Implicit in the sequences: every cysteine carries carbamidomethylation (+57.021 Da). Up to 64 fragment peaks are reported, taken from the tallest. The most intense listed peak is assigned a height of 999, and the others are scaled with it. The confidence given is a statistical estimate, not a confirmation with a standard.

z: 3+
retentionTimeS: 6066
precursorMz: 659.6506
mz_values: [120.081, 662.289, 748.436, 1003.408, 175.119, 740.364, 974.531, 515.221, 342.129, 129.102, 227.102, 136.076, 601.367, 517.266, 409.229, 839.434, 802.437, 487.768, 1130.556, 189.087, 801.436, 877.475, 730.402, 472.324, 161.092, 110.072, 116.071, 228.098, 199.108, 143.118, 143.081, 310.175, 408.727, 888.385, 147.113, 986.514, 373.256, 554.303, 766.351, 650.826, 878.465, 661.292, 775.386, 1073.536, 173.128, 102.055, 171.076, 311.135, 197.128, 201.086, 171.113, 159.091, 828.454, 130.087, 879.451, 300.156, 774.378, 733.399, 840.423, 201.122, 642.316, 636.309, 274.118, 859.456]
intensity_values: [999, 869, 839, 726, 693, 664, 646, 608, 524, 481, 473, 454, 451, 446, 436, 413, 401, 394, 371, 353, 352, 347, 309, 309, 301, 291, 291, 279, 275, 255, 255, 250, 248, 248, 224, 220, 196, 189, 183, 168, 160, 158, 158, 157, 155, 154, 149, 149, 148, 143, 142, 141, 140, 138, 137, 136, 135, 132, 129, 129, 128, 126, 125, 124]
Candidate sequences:
1. ERNDFPEDPEFEVVVR, 0.99
PTMs: none | Elemental formula: C87H129N23O30 | Monoisotopic mass: 1975.9276 Da | Mass error: +1.2 ppm | Matched intensity: 40% | Cleavages seen: 10 of 15 | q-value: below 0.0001 | Protein match: Phosphatidylinositol 4-kinase type 2-alpha (Pi4k2a, Q2TBE6) | Neutral mass: 1975.930 Da
Assignments: {"a(1)": 102.055, "immonium F": 120.081, "y(1)": 175.119, "PED internal": 342.129, "y(3)": 373.256, "y(4)": 472.324, "y(8)(2+)": 487.768, "b(4)": 515.221, "y(5)": 601.367, "b(5)": 662.289, "y(6)": 748.436, "y(7)": 877.475, "b(7)": 888.385, "y(8)": 974.531, "b(8)": 1003.408}
Apparently also in the isolation window: STGSFVGELMYK/2 at m/z 659.82, with y(1) 147.113, b(2) 189.087, y(2) 310.175, y(4) 554.303, y(6) 740.364, y(7) 839.434, y(9) 1073.536, y(10) 1130.556

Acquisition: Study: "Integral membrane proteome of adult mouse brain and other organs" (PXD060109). This one is from Mus musculus. Conditions of this sample: genotype: wild type; material: lung; extract: integral membrane fraction (carbonate-extracted); time: adult. Enzymatic digestion was performed using trypsin.